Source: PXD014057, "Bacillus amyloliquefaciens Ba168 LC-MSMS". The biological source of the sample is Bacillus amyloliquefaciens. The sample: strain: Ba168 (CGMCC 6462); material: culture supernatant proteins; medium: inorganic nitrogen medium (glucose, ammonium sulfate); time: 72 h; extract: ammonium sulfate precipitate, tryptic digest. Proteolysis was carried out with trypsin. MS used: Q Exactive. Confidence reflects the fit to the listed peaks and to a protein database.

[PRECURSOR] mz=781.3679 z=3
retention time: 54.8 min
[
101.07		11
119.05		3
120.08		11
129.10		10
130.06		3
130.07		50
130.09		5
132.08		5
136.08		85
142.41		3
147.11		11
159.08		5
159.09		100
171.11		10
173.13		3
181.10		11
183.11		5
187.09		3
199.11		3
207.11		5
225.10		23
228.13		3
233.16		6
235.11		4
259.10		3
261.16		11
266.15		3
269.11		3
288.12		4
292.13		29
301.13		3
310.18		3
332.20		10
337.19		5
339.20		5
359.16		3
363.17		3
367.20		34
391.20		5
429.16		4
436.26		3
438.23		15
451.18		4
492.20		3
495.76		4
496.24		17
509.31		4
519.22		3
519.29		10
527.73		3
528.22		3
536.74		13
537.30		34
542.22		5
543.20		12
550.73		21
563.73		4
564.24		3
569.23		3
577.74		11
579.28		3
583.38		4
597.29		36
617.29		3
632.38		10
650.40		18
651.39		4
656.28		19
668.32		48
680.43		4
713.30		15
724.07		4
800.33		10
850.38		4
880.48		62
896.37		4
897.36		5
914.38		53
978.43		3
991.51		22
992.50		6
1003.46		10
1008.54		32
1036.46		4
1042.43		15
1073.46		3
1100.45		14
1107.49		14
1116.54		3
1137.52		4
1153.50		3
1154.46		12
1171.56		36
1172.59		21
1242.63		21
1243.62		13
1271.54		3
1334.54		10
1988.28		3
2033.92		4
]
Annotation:
* 147.11 = y_1 +K
* 310.18 = y_2 +Y
* 367.20 = y_3 +G
* 496.24 = y_4 +E
* 597.29 = y_5 +T
* 668.32 = y_6 +A
* 880.48 = y_8 +VL
* 1008.54 = y_9 +Q
* 1242.63 = y_11 +AY
* 225.10 = b_2 +SH
* 429.16 = b_4 +GM(+15.99)
* 543.20 = b_5 +N
* 656.28 = b_6 +L
* 713.30 = b_7 +G
* 800.33 = b_8 +S
* 914.38 = b_9 +N
* 1100.45 = b_10 +W
* 550.73 = b_10(2+)
* 129.10 = y_1-H2O
* 130.09 = y_1-NH3
* 579.28 = y_5-H2O
* 991.51 = y_9-NH3
* 495.76 = y_9-H2O(2+)
* 850.38 = b_9-CH4SO
* 896.37 = b_9-H2O
* 897.36 = b_9-NH3
* 1036.46 = b_10-CH4SO
* 542.22 = b_10-NH3(2+)
* 1154.46 = b_11-NH3
* 577.74 = b_11-NH3(2+)
* 171.11 = int. LG
* 207.11 = int. AY-CO
* 228.13 = int. NL
* 235.11 = int. AY
* 259.10 = int. GSN
* 288.12 = int. TEG
* 292.13 = int. YQ
* 301.13 = int. NW
* 359.16 = int. ATEG
* 363.17 = int. AYQ
* 391.20 = int. YQV
* 451.18 = int. TEGY
* 101.07 = immonium Q
* 136.08 = immonium Y
* 159.09 = immonium W
Best candidate: SHGM(+15.99)NLGSNWAYQVLATEGYK
Probability: 0.99
Mass error: +0.9 ppm; Matched intensity: 64%; Bond coverage: 16 of 20; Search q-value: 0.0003; Source protein: Endo-1,4-beta-xylanase (xynA, E0YL13); Observed mass: 2341.082 Da